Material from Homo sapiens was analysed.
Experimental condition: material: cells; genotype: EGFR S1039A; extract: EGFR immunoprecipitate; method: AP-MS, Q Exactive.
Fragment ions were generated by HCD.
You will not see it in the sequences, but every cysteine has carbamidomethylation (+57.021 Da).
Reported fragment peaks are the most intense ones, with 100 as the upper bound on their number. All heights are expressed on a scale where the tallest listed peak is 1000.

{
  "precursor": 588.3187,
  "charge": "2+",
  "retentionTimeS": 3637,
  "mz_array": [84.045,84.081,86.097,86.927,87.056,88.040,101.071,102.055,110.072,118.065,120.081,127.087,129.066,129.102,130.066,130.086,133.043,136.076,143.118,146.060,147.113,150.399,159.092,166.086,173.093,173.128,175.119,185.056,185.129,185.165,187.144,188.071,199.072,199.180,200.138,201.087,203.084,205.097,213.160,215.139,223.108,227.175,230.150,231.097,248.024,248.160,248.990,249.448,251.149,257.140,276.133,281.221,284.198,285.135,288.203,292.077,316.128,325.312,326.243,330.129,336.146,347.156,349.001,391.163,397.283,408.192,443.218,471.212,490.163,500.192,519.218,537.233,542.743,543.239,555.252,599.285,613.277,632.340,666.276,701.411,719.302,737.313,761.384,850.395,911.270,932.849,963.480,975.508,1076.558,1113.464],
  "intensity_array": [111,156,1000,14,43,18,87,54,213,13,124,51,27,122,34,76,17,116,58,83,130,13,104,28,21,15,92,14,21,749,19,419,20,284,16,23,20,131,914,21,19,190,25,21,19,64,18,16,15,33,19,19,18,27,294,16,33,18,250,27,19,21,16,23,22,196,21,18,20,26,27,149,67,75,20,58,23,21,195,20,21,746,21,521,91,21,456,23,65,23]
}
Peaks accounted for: 147.113: y1 +K | 248.160: y2 +T | 408.192: y3 +C | 537.233: y4 +E | 666.276: y5 +E | 737.313: y6 +A | 850.395: y7 +I | 963.480: y8 +L | 1076.558: y9 +L | 213.160: b2 +VL | 326.243: b3 +L | 129.102: y1-H2O | 130.086: y1-NH3 | 230.150: y2-H2O | 391.163: y3-NH3 | 519.218: y4-H2O | 719.302: y6-H2O | 185.165: a2 | 173.093: int(AE-CO) | 185.129: int(IA) | 199.180: int(LL-CO) | 201.087: int(AE) | 227.175: int(LL) | 330.129: int(AEE) | 490.163: int(AEEC) | 84.045: imm E-H2O | 84.081: imm K-NH3 | 86.097: imm L/I | 102.055: imm E | 133.043: imm C(cam)
Rank 1: VLLIAEECTK
Match confidence: 99%
Modifications: only the fixed ones | Formula: C51H90N12O17S | Theoretical neutral mass: 1174.6268 Da | Precursor mass error: -3.3 ppm | Matched intensity: 69% | Cleavages seen: 9 of 9 | Species: Homo sapiens | Precursor neutral mass: 1174.623 Da | Residues whose order the peaks leave open: none